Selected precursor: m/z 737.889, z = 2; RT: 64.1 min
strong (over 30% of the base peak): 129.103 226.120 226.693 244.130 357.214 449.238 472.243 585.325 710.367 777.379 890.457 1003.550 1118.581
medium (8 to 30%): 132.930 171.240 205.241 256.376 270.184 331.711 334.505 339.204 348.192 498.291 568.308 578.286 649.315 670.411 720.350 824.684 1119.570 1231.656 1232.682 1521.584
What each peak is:
m/z 348.192: y_4
m/z 449.238: y_5 +T
m/z 578.286: y_6 +E
m/z 649.315: y_7 +A
m/z 720.350: y_8 +A
m/z 777.379: y_9 +G
m/z 890.457: y_10 +L
m/z 1003.550: y_11 +I
m/z 1118.581: y_12 +D
m/z 1231.656: y_13 +L
m/z 244.130: b_2 +DK
m/z 357.214: b_3 +L
m/z 472.243: b_4 +D
m/z 585.325: b_5 +I
m/z 129.103: y_1-H2O
m/z 226.120: b_2-H2O
m/z 339.204: b_3-H2O
m/z 568.308: b_5-NH3
First choice: DKLDILGAAETGSGK
Estimated confidence: secure, 99%
Calculated monoisotopic mass: 1473.7675 Da | Intensity explained: 70% | Bond coverage: 10 of 14 | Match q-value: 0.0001 | Protein: ATP-dependent RNA helicase DDX24 (DDX24, Q9GZR7) | Location: 229-243 | Observed mass: 1473.763 Da | Residues whose order the peaks leave open: D1-K2, G12-K15

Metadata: The biological material was derived from Homo sapiens. The study asks how G-quadruplex structures in core promoter DNA influence transcription by identifying nuclear proteins that bind a biotin-labeled G4-forming core promoter DNA. Pull-downs with HEK293T nuclear extract were done with or without the G4-stabilizing ligand TMPyP4 (20 µM). Sample conditions: strain: HEK293T; material: nuclear extract; extract: pull-down with biotinylated G4-containing core promoter DNA; treatment: vehicle (DMSO). Digestion of the proteins employed trypsin. Spectra were acquired by HCD fragmentation; the instrument was Orbitrap Exploris 480.